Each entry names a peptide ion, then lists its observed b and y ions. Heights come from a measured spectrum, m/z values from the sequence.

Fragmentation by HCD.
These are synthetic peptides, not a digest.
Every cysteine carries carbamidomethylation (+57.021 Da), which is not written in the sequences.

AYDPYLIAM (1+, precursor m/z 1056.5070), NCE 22
221.095 1 "y2+"
350.135 1 "b3+"
447.187 1 "b4+"
447.264 2 "y4+"
610.251 7 "b5+"
707.380 18 "y6+"
723.335 49 "b6+"
822.407 4 "y7+"
836.419 100 "b7+"
907.456 41 "b8+"

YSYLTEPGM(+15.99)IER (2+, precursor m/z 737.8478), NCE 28
175.119 5 "y1+"
251.103 12 "b2+"
304.162 2 "y2+"
359.681 4 "y6++"
414.166 20 "b3+"
417.246 2 "y3+"
474.726 2 "y8++"
527.250 5 "b4+"
531.268 2 "y9++"
564.281 1 "y4+"
612.800 3 "y10++"
621.302 3 "y5+"
628.298 4 "b5+"
718.355 100 "y6+"
757.340 3 "b6+"
847.398 26 "y7+"
948.445 65 "y8+"
1061.530 18 "y9+"
1224.593 5 "y10+"
1311.625 2 "y11+"

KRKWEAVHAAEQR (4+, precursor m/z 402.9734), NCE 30
143.105 1 "b2++"
175.119 23 "y1+"
207.153 1 "b3++"
216.614 1 "y3++"
252.132 4 "y4++"
267.157 1 "b6+++"
285.203 6 "b2+"
287.651 6 "y5++"
300.192 3 "b4++"
303.178 55 "y2+"
345.866 34 "b8+++"
356.180 31 "y6++"
364.714 5 "b5++"
369.545 7 "b9+++"
393.224 4 "b10+++"
400.232 11 "b6++"
405.714 5 "y7++"
413.298 5 "b3+"
432.220 64 "y3+"
449.767 48 "b7++"
478.925 1 "b12+++"
494.264 7 "y12+++"
503.257 100 "y4+"
505.754 10 "y9++"
518.296 53 "b8++"
553.815 6 "b9++"
574.294 60 "y5+"
589.333 3 "b10++"
598.794 2 "y10++"
653.854 2 "b11++"
711.353 7 "y6+"
728.420 2 "b5+"
799.457 3 "b6+"
810.422 1 "y7+"
898.526 3 "b7+"

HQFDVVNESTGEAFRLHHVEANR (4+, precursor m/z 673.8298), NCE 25
175.119 12 "y1+"
266.125 28 "b2+"
363.188 54 "y6++"
363.682 11 "b6++"
420.704 14 "b7++"
485.225 32 "b8++"
489.242 19 "y4+"
528.220 17 "b4+"
575.292 47 "y15+++"
588.310 22 "y5+"
627.289 46 "b5+"
656.321 73 "y17+++"
656.650 41 "b17+++"
675.363 24 "y11++"
689.344 13 "y18+++"
702.336 18 "b18+++"
722.366 16 "y19+++"
726.357 79 "b6+"
735.359 24 "b19+++"
739.884 13 "y12++"
760.709 25 "y20+++"
768.395 100 "y13++"
809.732 52 "y21+++"
818.919 72 "y14++"
840.400 20 "b7+"
852.418 47 "y22+++"
862.428 72 "y7+"
862.435 72 "y15++"
926.956 36 "y16++"
969.442 14 "b8+"
983.978 46 "y17++"
984.472 56 "b17++"

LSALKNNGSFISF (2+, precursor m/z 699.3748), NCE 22
166.086 21 "y1+"
201.123 15 "b2+"
253.118 100 "y2+"
272.160 8 "b3+"
366.202 14 "y3+"
385.245 9 "b4+"
443.243 5 "b9++"
513.271 5 "y4+"
513.340 3 "b5+"
516.777 43 "b10++"
563.798 1 "y10++"
573.319 42 "b11++"
599.317 14 "y11++"
600.303 2 "y5+"
616.835 54 "b12++"
642.833 8 "y12++"
657.324 1 "y6+"
741.425 5 "b7+"
798.447 3 "b8+"
885.479 13 "b9+"
1013.505 7 "y9+"
1032.547 42 "b10+"
1126.589 5 "y10+"
1145.631 38 "b11+"
1197.626 5 "y11+"
1284.658 1 "y12+"

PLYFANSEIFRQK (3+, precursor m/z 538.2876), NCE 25
147.113 3 "y1+"
211.144 26 "b2+"
275.171 1 "y2+"
289.674 1 "y4++"
346.216 4 "y5++"
374.207 5 "b3+"
410.737 1 "y6++"
431.272 2 "y3+"
454.253 4 "y7++"
511.275 21 "y8++"
546.793 10 "y9++"
578.341 9 "y4+"
592.313 2 "b5+"
620.328 24 "y10++"
669.846 2 "b11++"
691.425 7 "y5+"
701.859 100 "y11++"
706.356 2 "b6+"
733.875 2 "b12++"
758.401 31 "y12++"
793.388 1 "b7+"
820.468 2 "y6+"
907.500 1 "y7+"
922.430 2 "b8+"
1021.543 1 "y8+"
1092.580 1 "y9+"